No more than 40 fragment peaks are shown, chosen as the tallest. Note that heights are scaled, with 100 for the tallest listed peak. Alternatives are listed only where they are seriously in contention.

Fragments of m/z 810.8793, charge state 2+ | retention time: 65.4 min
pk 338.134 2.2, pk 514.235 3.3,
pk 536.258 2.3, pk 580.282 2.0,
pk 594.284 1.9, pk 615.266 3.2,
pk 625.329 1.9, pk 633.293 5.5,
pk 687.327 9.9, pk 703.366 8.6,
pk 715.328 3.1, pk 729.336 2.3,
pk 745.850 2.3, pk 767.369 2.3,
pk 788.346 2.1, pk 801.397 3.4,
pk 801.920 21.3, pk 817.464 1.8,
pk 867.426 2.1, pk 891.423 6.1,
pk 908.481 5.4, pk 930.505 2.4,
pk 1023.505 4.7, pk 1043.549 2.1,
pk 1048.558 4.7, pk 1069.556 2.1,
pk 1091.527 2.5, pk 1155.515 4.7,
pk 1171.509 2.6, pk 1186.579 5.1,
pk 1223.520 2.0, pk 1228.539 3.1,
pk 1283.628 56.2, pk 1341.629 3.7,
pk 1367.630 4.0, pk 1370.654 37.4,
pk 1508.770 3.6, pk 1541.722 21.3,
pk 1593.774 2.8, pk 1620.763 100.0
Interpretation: SYSPYDM[Dioxidation]LESIRK, 0.75
Observed mass: 1619.744 Da
Interpreted peaks:
y7+	908.481
y8+	1023.505
y9+	1186.579
y10+	1283.628
y11+	1370.654
y12++	767.369
b3+	338.134
prec+	1620.763

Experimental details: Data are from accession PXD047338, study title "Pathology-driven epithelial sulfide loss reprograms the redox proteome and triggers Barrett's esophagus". The sample was prepared from Homo sapiens. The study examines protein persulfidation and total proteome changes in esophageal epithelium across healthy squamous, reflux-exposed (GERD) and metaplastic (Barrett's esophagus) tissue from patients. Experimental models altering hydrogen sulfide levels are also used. Experimental condition: material: esophageal biopsy. Enzyme used for proteolysis: trypsin. For these measurements the instrument was timsTOF Pro 2.